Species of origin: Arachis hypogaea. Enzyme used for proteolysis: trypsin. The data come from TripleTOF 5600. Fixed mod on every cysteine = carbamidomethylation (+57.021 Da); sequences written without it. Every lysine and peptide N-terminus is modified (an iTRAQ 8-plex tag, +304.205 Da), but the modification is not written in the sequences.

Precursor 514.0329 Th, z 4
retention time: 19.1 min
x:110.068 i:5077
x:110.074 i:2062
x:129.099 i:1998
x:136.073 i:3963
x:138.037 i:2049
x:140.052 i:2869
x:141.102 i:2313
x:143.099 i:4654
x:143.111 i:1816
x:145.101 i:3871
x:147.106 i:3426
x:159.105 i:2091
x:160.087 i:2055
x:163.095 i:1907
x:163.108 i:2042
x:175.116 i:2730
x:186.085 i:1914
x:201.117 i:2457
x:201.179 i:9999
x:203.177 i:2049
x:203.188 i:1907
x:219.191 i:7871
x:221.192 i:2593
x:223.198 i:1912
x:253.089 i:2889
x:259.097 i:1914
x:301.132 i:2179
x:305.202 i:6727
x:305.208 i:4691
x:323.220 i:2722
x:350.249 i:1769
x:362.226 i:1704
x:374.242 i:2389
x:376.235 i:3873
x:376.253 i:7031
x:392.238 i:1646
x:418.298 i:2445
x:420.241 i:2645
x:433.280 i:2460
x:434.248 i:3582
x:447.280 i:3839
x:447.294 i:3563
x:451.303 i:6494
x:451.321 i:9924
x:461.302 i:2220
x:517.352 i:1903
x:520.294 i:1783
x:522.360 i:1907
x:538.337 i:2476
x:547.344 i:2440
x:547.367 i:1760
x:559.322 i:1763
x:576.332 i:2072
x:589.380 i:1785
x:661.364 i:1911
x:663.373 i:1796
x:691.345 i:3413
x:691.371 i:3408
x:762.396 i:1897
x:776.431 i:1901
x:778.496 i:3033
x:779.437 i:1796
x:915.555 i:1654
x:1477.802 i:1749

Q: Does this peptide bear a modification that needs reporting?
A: None.

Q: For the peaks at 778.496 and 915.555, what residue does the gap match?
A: Gap of 137.059 observed, consistent with residue mass 137.059 for histidine (H).

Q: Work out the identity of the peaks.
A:
| m/z | ion |
|---|---|
| 451.321 | y1+ |
| 376.253 | b1+ |
| 447.294 | b2+ |
| 691.345 | b4+ |
| 778.496 | y4+ |
| 576.332 | b3+ |
| 110.074 | immonium H |
| 762.396 | b5+ |
| 1477.802 | y10+ |
| 915.555 | y5+ |

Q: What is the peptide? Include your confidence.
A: AAEDANVYHDLVK, confident

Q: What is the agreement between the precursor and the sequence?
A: We calculate m/z 514.0348, so the error is -3.7 ppm.

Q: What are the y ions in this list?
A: y1, y4, y5 and y10.

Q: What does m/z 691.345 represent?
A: m/z 691.345, ion b4+, the first 4 residues (AAED), charge 1+.